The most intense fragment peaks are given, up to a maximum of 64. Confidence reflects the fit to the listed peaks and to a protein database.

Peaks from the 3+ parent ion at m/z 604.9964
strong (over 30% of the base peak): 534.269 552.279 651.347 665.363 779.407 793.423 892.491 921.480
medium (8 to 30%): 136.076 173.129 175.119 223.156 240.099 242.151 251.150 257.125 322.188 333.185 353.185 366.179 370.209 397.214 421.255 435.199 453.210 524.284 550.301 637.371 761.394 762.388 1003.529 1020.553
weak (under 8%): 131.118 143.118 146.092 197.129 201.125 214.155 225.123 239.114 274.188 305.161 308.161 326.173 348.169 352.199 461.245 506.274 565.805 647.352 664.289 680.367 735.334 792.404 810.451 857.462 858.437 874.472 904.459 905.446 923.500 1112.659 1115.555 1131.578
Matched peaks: 175.12 y1 +R, 322.19 y2 +F, 421.26 y3 +V, 550.30 y4 +E, 651.35 y5 +T, 326.17 y5²⁺, 779.41 y6 +Q, 892.49 y7 +L, 1020.55 y8 +Q, 251.15 b2 +HL, 366.18 b3 +D, 453.21 b4 +S, 552.28 b5 +V, 665.36 b6 +L, 333.19 b6²⁺, 793.42 b7 +Q, 397.21 b7²⁺, 921.48 b8 +Q, 461.25 b8²⁺, 305.16 y2-NH3, 761.39 y6-H2O, 874.47 y7-H2O, 1003.53 y8-NH3, 1131.58 y9-NH3, 565.81 y9-H2O²⁺, 348.17 b3-H2O, 435.20 b4-H2O, 534.27 b5-H2O, 647.35 b6-H2O, 904.46 b8-NH3, 223.16 a2, 524.28 a5, 637.37 a6, 214.16 int(LQ-CO), 242.15 int(LQ), 257.13 int(QQ), 370.21 int(LQQ)
ID: HLDSVLQQLQTEVFR 0.99
Elemental formula: C80H129N23O25
Precursor error: +7.9 ppm
Share of listed intensity explained: 82%

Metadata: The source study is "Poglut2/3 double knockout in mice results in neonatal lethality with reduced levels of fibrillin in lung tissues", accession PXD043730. The sample was prepared from Mus musculus. The study tests how loss of POGLUT2/3-mediated O-glucosylation affects fibrillins and other extracellular matrix proteins in mice. Primary fibroblasts from Poglut2/3 double knockout and wild-type mice were cultured, and conditioned medium and deposited extracellular matrix were analysed by glycoproteomics and label-free proteomics. Peptides were produced with trypsin as the protease. Fragment spectra were generated by HCD and measured on Q Exactive.